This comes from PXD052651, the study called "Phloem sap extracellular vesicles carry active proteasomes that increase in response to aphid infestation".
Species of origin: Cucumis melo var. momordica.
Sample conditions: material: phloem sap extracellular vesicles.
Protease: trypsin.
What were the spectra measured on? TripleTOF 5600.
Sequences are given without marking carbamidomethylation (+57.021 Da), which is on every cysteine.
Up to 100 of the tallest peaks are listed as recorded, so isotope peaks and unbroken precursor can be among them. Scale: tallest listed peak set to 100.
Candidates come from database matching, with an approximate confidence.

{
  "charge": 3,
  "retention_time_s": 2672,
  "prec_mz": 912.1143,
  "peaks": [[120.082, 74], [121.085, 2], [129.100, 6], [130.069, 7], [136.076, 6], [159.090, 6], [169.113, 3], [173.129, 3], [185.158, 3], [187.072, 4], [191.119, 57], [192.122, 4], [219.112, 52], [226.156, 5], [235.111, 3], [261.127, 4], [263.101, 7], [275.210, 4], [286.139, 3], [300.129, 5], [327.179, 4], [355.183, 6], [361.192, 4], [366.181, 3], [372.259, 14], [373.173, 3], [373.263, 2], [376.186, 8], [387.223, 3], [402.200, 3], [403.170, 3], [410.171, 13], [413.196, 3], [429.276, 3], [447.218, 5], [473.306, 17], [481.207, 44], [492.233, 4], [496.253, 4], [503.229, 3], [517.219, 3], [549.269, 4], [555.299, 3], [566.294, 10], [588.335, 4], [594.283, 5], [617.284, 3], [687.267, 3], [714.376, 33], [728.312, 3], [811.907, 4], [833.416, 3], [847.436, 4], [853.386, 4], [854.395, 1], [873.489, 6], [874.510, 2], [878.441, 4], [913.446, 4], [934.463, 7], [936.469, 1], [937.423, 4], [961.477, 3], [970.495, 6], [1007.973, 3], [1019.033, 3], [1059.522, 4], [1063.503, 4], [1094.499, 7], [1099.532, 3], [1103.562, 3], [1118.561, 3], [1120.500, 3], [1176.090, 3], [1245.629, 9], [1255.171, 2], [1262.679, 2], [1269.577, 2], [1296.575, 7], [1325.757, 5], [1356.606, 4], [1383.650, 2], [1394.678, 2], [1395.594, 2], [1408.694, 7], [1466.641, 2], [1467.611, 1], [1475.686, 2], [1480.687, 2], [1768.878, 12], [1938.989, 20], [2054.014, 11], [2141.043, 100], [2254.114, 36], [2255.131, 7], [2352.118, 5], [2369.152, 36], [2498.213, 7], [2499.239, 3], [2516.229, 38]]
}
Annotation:
y2 +KK	275.210
y3 +P	372.259
y4 +T	473.306
y5 +D	588.335
y7 +RE	873.489
y9 +WW	1245.629
y10 +Y	1408.694
y13 +FVN	1768.878
y15 +GI	1938.989
y16 +D	2054.014
y17 +S	2141.043
y18 +I	2254.114
y19 +D	2369.152
y20 +F	2516.229
b2 +AF	219.112
b3 +F	366.181
b4 +D	481.207
b5 +I	594.283
b8 +SDG	853.386
y15-NH3++	961.477
y18-H2O++	1118.561
y19-NH3	2352.118
y19-H2O++	1176.090
y20-H2O	2498.213
a2	191.119
a5	566.294
internal PK	226.156
internal FD	263.101
internal DGI	286.139
internal ISDG	373.173
internal FDI	376.186
internal FFD	410.171
imm(F)	120.082
imm(Y)	136.076
imm(W)	159.090
imm(F) iso1	121.085
a2 iso1	192.122
y3 iso1	373.263
b8 iso1	854.395
y18 iso1	2255.131
Match: AFFDISDGIFVNYWWREDTPKK
Confidence in the match: very high, 99%
Could also be: none found
Modified residues: none
Monoisotopic mass: 2733.3227 Da
Mass error: -0.6 ppm
Cleavages seen: 15 of 21
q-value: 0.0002
Protein: mannosyl-glycoprotein endo-beta-N-acetylglucosaminidase (E5676_scaffold529G00270, A0A5A7SX49)
Location: 235-256
Organism: Cucumis melo
Measured neutral mass: 2733.321 Da
Order taken from the database: A1-F2, F10-N12, R16-E17